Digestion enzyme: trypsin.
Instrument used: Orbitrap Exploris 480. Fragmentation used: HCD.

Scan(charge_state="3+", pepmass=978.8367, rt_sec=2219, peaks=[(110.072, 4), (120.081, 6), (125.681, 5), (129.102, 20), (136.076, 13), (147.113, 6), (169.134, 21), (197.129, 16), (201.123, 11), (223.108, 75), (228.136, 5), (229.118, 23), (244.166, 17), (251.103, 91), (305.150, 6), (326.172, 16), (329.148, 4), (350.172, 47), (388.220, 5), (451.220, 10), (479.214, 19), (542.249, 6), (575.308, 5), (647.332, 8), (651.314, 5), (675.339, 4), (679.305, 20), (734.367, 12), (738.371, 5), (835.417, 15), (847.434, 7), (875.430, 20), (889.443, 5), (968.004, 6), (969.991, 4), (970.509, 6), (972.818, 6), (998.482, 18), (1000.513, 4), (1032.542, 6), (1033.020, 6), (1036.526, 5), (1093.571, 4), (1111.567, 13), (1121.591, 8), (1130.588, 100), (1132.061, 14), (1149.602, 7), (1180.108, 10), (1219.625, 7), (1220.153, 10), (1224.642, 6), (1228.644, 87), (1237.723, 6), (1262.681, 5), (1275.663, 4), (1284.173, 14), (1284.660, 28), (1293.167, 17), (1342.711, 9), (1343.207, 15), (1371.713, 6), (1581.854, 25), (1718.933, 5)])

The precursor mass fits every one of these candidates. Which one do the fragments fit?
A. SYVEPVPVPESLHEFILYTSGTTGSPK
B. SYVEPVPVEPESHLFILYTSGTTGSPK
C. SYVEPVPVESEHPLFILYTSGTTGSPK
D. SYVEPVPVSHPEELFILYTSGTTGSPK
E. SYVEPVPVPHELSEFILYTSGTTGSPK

Pick C, SYVEPVPVESEHPLFILYTSGTTGSPK.

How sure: almost certain
What each peak is:
m/z 147.11: y1
m/z 244.17: y2
m/z 388.22: y4
m/z 647.33: y7
m/z 734.37: y8
m/z 835.42: y9
m/z 998.48: y10
m/z 1111.57: y11
m/z 1224.64: y12
m/z 1371.71: y13
m/z 1581.85: y15
m/z 1718.93: y16
m/z 968.00: y18(2+)
m/z 1130.59: y21(2+)
m/z 1180.11: y22(2+)
m/z 1228.64: y23(2+)
m/z 1293.17: y24(2+)
m/z 1342.71: y25(2+)
m/z 251.10: b2
m/z 350.17: b3
m/z 479.21: b4
m/z 675.34: b6
m/z 1000.51: b9
m/z 129.10: y1-H2O
m/z 1093.57: y11-H2O
m/z 1121.59: y21-H2O(2+)
m/z 1219.63: y23-H2O(2+)
m/z 1284.17: y24-H2O(2+)
m/z 1284.66: y24-NH3(2+)
m/z 223.11: a2
m/z 451.22: a4
m/z 972.82: precursor-H2O(3+)
m/z 169.13: internal PV-CO
m/z 197.13: internal PV
m/z 201.12: internal VE-CO
m/z 229.12: internal VE
m/z 326.17: internal VEP
m/z 542.25: internal PVESE
m/z 679.31: internal PVESEH
m/z 110.07: imm. H
m/z 120.08: imm. F
m/z 136.08: imm. Y
m/z 1343.21: y25(2+)+i